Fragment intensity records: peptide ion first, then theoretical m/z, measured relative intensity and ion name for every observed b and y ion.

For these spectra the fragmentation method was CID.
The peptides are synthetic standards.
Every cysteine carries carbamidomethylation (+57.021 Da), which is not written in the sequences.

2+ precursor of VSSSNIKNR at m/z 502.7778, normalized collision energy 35
175.119 (13) y1
187.108 (10) b2
289.162 (15) y2
322.696 (8) y5++
358.701 (12) b7++
366.212 (13) y6++
409.728 (75) y7++
415.722 (2) b8++
417.257 (29) y3
453.244 (100) y8++
475.215 (13) b5
530.341 (12) y4
588.299 (5) b6
644.384 (12) y5
716.394 (1) b7
731.416 (11) y6
818.448 (27) y7
830.437 (4) b8
905.480 (5) y8